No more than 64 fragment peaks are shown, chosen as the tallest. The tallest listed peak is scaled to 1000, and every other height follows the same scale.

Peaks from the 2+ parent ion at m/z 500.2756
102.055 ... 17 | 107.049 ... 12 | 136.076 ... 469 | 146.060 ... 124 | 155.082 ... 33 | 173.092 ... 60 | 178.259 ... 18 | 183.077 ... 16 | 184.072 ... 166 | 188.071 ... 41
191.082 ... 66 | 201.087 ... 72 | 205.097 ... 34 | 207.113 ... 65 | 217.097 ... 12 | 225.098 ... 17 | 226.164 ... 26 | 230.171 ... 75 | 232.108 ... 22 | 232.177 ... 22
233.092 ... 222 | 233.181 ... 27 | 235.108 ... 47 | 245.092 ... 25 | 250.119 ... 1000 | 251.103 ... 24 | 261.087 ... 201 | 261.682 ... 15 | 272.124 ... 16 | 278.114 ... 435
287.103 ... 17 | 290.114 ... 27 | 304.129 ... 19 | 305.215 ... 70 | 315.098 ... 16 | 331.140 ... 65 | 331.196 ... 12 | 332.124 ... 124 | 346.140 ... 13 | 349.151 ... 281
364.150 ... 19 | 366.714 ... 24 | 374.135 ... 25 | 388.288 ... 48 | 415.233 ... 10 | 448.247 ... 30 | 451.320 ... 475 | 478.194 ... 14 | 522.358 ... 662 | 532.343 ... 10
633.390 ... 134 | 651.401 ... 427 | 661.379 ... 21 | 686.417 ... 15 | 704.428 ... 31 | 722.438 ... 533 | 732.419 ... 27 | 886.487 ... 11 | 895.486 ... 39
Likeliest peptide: GGYAEAK[TMTpro]
Chance of being right: 0.60
Other possibilities: -
Neutral mass: 998.537 Da
Annotated peaks: imm. E 102.055 | imm. Y 136.076 | internal-AE-CO 173.092 | internal-AE-H2O 183.077 | internal-AE 201.087 | internal-YA-CO 207.113 | internal-YA 235.108 | a3 250.119 | internal-AEA 272.124 | b3 278.114 | intact tag 305.215 | b4-H2O 331.140 | internal-YAE-H2O 346.140 | b4 349.151 | internal-YAE 364.150 | y1 451.320 | b5 478.194 | y2 522.358 | y3-H2O 633.390 | y3 651.401 | y4-H2O 704.428 | y4 722.438

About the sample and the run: Sample source (organism): Mus musculus. The digest was prepared with trypsin. The measurements used Orbitrap Fusion Lumos as the mass spectrometer and HCD for fragmentation.